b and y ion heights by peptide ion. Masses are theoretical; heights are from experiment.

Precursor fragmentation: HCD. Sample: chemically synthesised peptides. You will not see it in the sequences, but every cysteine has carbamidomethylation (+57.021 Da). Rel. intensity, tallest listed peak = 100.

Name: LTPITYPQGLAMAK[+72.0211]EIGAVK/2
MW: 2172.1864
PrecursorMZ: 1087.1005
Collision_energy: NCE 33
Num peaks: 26
147.113 8 y1+
215.139 12 b2+
246.181 6 y2+
312.192 51 b3+
317.218 3 y3+
374.240 14 y4+
425.276 4 b4+
487.324 10 y5+
526.324 3 b5+
616.366 7 y6+
689.387 3 b6+
742.911 17 y14++
816.483 12 y7+
824.442 5 y15++
887.520 15 y8+
971.520 2 b9+
980.035 2 y18++
1018.560 12 y9+
1084.604 2 b10+
1089.597 20 y10+
1202.681 4 y11+
1259.703 19 y12+
1387.761 5 y13+
1484.814 100 y14+
1647.877 11 y15+
1748.925 10 y16+

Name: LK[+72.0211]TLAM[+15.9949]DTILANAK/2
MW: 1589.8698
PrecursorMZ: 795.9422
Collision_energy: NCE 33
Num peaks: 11
147.113 92 y1+
314.207 100 b2+
332.193 19 y3+
403.230 46 y4+
415.255 60 b3+
516.314 37 y5+
845.473 26 y8+
992.508 27 y9+
1063.545 34 y10+
1176.629 17 y11+
1277.677 46 y12+

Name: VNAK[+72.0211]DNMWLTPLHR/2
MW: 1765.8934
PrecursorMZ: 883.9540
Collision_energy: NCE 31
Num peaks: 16
175.119 82 y1+
214.119 28 b2+
285.156 12 b3+
312.178 13 y2+
425.262 1 y3+
522.315 100 y4+
623.362 70 y5+
714.342 13 b6+
736.446 38 y6+
777.398 7 y12++
845.382 12 b7+
922.526 24 y7+
1053.566 3 y8+
1167.609 11 y9+
1282.636 14 y10+
1553.789 12 y12+

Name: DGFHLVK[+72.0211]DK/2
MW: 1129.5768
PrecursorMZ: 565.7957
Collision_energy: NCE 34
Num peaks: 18
147.113 31 y1+
173.056 5 b2+
262.140 34 y2+
320.124 2 b3+
406.237 100 y6++
435.229 2 b7++
457.183 50 b4+
462.256 57 y3+
479.771 12 y7++
508.282 34 y8++
561.324 75 y4+
570.267 40 b5+
669.336 24 b6+
674.408 91 y5+
811.467 49 y6+
869.452 14 b7+
958.536 2 y7+
984.479 11 b8+

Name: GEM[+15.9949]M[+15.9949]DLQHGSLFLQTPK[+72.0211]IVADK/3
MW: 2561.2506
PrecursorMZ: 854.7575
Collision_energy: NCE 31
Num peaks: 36
147.113 30 y1+
187.071 14 b2+
262.140 35 y2+
273.168 3 y5++
333.177 22 y3+
334.107 7 b3+
421.753 37 y7++
432.245 31 y4+
472.277 11 y8++
481.142 8 b4+
545.329 22 y5+
559.716 2 b10++
592.848 1 y10++
596.169 6 b5+
689.792 15 b12++
709.253 8 b6+
745.445 8 y6+
746.334 13 b13++
794.951 4 y14++
810.363 1 b14++
842.498 100 y7+
909.413 2 b16++
927.510 1 y16++
943.546 63 y8+
1031.392 2 b9+
1041.565 4 y18++
1071.604 25 y9+
1118.424 6 b10+
1184.688 12 y10+
1231.508 13 b11+
1331.757 12 y11+
1378.577 12 b12+
1491.661 6 b13+
1531.873 2 y13+
1588.895 3 y14+
1619.719 1 b14+

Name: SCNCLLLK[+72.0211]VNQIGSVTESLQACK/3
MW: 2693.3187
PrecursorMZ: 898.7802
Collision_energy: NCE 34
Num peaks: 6
147.113 52 y1+
378.181 6 y3+
531.260 7 b8++
936.445 14 y8+
1179.567 100 y11+
1274.623 37 b10+

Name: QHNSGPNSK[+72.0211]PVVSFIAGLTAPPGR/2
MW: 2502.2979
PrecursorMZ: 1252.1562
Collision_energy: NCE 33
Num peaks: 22
175.119 6 y1+
266.125 14 b2+
329.193 5 y3+
380.168 11 b3+
426.246 63 y4+
497.283 10 y5+
524.221 3 b5+
598.331 14 y6+
711.415 3 y7+
768.436 15 y8+
822.349 3 b8+
839.473 15 y9+
952.557 7 y10+
1022.465 12 b9+
1099.626 9 y11+
1186.658 22 y12+
1188.127 4 y23++
1285.726 12 y13+
1384.795 3 y14+
1481.848 100 y15+
1681.964 10 y16+
1768.996 6 y17+

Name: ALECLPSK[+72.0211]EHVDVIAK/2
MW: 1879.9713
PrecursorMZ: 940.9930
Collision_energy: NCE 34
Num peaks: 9
147.113 37 y1+
185.128 32 b2+
218.150 26 y2+
314.171 24 b3+
545.329 15 y5+
647.854 20 y11++
781.457 18 y7+
1294.700 100 y11+
1407.784 17 y12+

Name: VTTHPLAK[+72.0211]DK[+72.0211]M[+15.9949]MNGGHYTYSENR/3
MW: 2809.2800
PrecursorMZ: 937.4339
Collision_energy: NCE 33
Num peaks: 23
175.119 29 y1+
201.123 10 b2+
289.162 46 y2+
418.204 11 y3+
439.230 59 b4+
505.237 43 y4+
535.239 18 y8++
592.260 12 y10++
668.300 35 y5+
720.404 9 b7+
769.348 80 y6+
788.319 7 y13++
920.520 69 b8+
932.411 100 y7+
1035.547 23 b9+
1069.470 32 y8+
1081.468 10 y17++
1126.491 17 y9+
1183.513 48 y10+
1186.536 38 y19++
1235.663 11 b10+
1297.556 48 y11+
1428.596 37 y12+

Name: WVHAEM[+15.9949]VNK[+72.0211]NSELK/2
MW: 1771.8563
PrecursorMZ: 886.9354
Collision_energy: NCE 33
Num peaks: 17
147.113 40 y1+
260.197 53 y2+
389.239 16 y3+
423.214 100 b3+
476.271 17 y4+
494.251 13 b4+
590.314 16 y5+
623.294 18 b5+
744.362 54 y12++
790.430 23 y6+
869.397 15 b7+
904.473 41 y7+
1003.542 18 y8+
1150.577 17 y9+
1279.620 30 y10+
1350.657 36 y11+
1487.716 17 y12+